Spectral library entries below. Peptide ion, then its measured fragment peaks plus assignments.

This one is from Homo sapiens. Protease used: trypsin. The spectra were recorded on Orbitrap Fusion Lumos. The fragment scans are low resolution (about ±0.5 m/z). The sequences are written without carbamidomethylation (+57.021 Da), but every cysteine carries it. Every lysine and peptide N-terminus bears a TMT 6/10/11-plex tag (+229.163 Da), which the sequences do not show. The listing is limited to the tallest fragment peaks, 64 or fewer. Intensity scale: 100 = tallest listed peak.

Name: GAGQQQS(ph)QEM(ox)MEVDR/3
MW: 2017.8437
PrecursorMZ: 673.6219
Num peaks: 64
230.2 4
272.1 11 y2-H2O or b4^2+
280.8 6
290.2 35 y2
291.2 5
327.3 5
330.4 5 a2
336.5 29 b5^2+
345.1 6
358.2 16 b2
389.2 51 y3
400.4 20 b6^2+
405.2 9
408.6 8
415.2 14 b3
417.4 9
426.0 21
434.9 65 b7-H3PO4^2+
463.4 8 y7^2+
489.8 5
490.5 6
499.0 14 b8-H3PO4^2+
518.5 55
527.4 19 y8^2+
543.3 49 b4
544.3 12 b4 isotope
561.9 23 y9-H3PO4^2+
563.5 29 b9-H3PO4^2+
608.4 36
612.4 34 b9^2+
614.2 31
620.0 36
624.7 83
628.3 37
629.6 90
649.3 100 y5
671.5 27 b5
686.0 40 b10^2+
702.5 12 b11-H3PO4^2+
730.5 6
739.0 10 y11^2+
751.5 11 b11^2+
758.6 9
766.9 31 b12-H3PO4^2+
796.5 43 y6
799.5 38 b6
802.3 10
808.0 9
816.2 68 b12^2+
865.6 24 b13^2+
868.5 23 b7-H3PO4
869.4 4 b7-H3PO4 isotope
873.9 8 b14-H3PO4^2+
883.2 16
925.5 19 y7
926.4 6 y7 isotope
996.5 3 b8-H3PO4
1036.4 8 y8-NH3
1053.5 31 y8
1054.5 9 y8 isotope
1122.4 9 y9-H3PO4
1220.5 7 y9
1223.5 7 b9
1250.4 4 y10-H3PO4
Certainty: 98%

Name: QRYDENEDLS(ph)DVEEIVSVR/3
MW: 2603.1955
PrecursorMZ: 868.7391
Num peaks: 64
245.2 2
357.3 3
358.5 2
361.2 5 y3
396.8 27 b4^2+
397.4 4
400.3 4
436.0 4
460.2 5 y4
460.8 3
518.2 3 b6^2+
518.9 3
569.1 7
573.3 10 y5
582.8 7 b7^2+
591.4 5
592.1 4
631.8 13
640.3 61 b8^2+
641.0 9
647.0 4
695.7 7
696.9 12 b9^2+
702.4 11 y6
731.3 11 b10-H3PO4^2+
754.8 14
757.6 12
780.0 16
789.1 51 b11-H3PO4^2+
796.7 14
811.6 15
819.2 18
848.7 46
849.7 46
850.9 100
858.7 17
903.3 5
930.5 22 y8
931.3 7 y8 isotope
952.0 2 b13^2+
953.8 2
955.4 2
958.5 3
967.5 9 b14-H3PO4^2+
989.8 2
1024.0 3 b15-H3PO4^2+
1045.6 5 y9
1046.6 3 y9 isotope
1073.3 7
1103.3 3
1108.1 3
1113.7 3
1114.6 7 y10-H3PO4
1122.8 3
1157.7 3
1164.6 2 b7
1175.4 3
1176.7 5
1227.7 22 y11-H3PO4
1228.8 8 y11-H3PO4 isotope
1325.3 2
1326.0 2
1342.5 2
1343.8 2
Certainty: 99%

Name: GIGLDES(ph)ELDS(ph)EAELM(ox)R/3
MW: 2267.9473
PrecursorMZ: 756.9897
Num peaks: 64
258.1 3
322.2 8 y2
323.3 2
371.1 6
372.4 2
400.2 5 b2
401.4 2 b2 isotope
435.2 24 y3
436.2 5 y3 isotope
457.2 2 b3
474.8 5 y8-H3PO4^2+
475.5 3
493.2 2
498.2 2
506.7 11 b8-H3PO4^2+
507.4 10
531.4 4 y9-H3PO4^2+
564.1 45 y4
565.3 9 y4 isotope
570.4 9 b4
580.6 13 y9^2+
612.4 22 b9^2+
621.1 25 b10-H3PO4^2+
635.2 19 y5
643.4 10
659.4 13
686.0 43
692.1 93
708.2 14
737.1 40
738.2 26
739.4 100
745.3 14
747.2 37 y6-NH3
748.2 36
795.5 5
804.7 22 b13-H3PO4^2+
814.6 8 b6
817.9 5 b12^2+
853.6 18 b13^2+
854.7 3
860.3 4
869.3 32 b14-H3PO4^2+
918.1 18 b14^2+
925.7 7
931.3 8 y7
932.6 2
948.4 7 y8-H3PO4
949.6 6
974.3 4 b15^2+
975.3 5
990.3 3
999.2 9 b16-H3PO4^2+
1012.5 7 b8-H3PO4
1013.5 3 b8-H3PO4 isotope
1046.4 6 y8
1047.9 16 b16^2+
1048.9 2
1110.4 9 b8
1111.4 5 b8 isotope
1223.6 6 b9
1224.5 2 b9 isotope
1338.4 3 b10
1339.5 2 b10 isotope
Certainty: 99%